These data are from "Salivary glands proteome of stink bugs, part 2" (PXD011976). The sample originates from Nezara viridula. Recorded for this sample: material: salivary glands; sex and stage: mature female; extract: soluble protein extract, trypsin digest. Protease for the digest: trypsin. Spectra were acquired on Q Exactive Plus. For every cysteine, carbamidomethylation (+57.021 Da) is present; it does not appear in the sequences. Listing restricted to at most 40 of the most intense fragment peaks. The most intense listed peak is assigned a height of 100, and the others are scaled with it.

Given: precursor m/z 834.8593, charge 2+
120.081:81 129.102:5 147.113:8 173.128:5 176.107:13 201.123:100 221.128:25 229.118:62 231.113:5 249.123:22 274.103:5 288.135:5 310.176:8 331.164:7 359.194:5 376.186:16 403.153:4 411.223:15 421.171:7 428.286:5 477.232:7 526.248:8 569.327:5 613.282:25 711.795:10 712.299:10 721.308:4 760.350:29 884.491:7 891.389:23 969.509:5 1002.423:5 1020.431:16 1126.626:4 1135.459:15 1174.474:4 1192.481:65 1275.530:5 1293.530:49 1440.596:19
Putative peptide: DIFTGDEMFSDTYK (99%)
Calculated monoisotopic mass: 1667.7025 Da
Precursor error: +0.9 ppm
Intensity explained: 90%
Bonds covered: 12 of 13
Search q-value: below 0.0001
Protein: Translationally-controlled tumor protein homolog (NEZAVI_LOCUS6380, A0A9P0ME22)
Position in protein: 6-19
Organism: Nezara viridula
Explained peaks: 147.113 y1, 310.176 y2, 411.223 y3, 526.248 y4, 613.282 y5, 760.350 y6, 891.389 y7, 1020.431 y8, 1135.459 y9, 1192.481 y10, 1293.530 y11, 1440.596 y12, 229.118 b2, 376.186 b3, 477.232 b4, 129.102 y1-H2O, 1002.423 y8-H2O, 1174.474 y10-H2O, 711.795 y12-H2O++, 201.123 a2, 221.128 internal FT-CO, 231.113 internal FT-H2O, 249.123 internal FT, 274.103 internal TGD, 421.171 internal FTGD, 120.081 immonium F, 712.299 y12-H2O++ isotope